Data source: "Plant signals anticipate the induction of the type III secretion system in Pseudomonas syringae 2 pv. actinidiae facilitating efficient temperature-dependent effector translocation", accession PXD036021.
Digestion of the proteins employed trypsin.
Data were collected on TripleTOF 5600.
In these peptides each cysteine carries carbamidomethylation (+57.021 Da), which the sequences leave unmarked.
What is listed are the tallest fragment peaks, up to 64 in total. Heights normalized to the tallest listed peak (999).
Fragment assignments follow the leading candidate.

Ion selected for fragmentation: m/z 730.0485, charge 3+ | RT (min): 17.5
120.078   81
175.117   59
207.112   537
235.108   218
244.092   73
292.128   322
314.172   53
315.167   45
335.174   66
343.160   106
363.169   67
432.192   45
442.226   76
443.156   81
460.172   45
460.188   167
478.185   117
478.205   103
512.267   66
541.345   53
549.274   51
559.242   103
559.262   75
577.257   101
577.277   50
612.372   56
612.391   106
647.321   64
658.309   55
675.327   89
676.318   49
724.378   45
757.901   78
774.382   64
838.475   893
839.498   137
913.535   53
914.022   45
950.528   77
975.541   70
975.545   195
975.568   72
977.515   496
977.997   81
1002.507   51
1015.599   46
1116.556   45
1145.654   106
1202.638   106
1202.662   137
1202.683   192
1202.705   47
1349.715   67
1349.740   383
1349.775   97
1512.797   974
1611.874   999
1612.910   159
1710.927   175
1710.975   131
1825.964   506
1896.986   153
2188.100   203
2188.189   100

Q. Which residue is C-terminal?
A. Arginine, symbol R.

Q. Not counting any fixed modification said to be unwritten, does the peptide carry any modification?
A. No, nothing to report.

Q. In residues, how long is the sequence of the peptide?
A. Peptide length = 21 residues.

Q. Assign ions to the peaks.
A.
  120.078 imm F
  175.117 y1
  207.112 a2
  235.108 b2
  244.092 internal GAD
  292.128 b3
  314.172 internal DVV
  343.160 internal GADV
  363.169 b4
  460.188 b5-H2O
  478.185 b5
  541.345 y5
  559.242 b6-H2O
  577.257 b6
  612.391 y6
  658.309 b7-H2O
  676.318 b7
  724.378 parent-NH3 3+
  838.475 y8
  975.541 y9
  977.515 y19 2+
  1145.654 y11
  1202.662 y12
  1349.740 y13
  1512.797 y14
  1611.874 y15
  1710.927 y16
  1825.964 y17
  1896.986 y18

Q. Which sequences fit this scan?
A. SFGADVVYFGGLHPEAGPLVR
Certainty: 0.99